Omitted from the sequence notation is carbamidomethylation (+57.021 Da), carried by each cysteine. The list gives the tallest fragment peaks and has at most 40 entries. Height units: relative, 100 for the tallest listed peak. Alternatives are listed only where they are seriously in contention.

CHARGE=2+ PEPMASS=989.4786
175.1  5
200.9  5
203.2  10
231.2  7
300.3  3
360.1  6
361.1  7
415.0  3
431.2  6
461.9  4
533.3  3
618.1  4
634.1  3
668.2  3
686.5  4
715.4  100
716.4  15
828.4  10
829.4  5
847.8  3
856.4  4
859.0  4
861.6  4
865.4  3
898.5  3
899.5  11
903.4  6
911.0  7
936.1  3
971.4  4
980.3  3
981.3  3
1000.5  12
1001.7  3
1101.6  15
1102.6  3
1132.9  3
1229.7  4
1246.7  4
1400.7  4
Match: MVEAFNGQTTALPEQWR, probability 0.99
Molecular formula: C87H132N24O27S
Precursor mass error: +0.6 ppm
Intensity explained: 74%
Bonds covered: 12 of 16
Order taken from the database: M1-V2, N6-G7, P13-Q15
Peaks accounted for: y(1) (175.1); y(2) (361.1); y(5) (715.4); y(6) (828.4); y(7) (899.5); y(8) (1000.5); y(9) (1101.6); y(10) (1229.7); y(12) (1400.7); b(2) (231.2); b(3) (360.1); b(4) (431.2); y(15)-H2O^2 (865.4); b(12)-NH3 (1246.7); a(2) (203.2); y(5) M+1 (716.4); y(6) M+1 (829.4); y(8) M+1 (1001.7); y(9) M+1 (1102.6)

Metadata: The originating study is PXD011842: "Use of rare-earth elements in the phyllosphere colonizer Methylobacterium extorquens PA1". Organism of origin: Methylorubrum extorquens PA1. Recorded for this sample: strain: PA1; material: bacterial cells; setting: in planta (Arabidopsis thaliana phyllosphere). Digestion was done with trypsin. The measurements used Orbitrap Fusion as the mass spectrometer and HCD for fragmentation. Expect fragment mass errors of up to 0.5 m/z.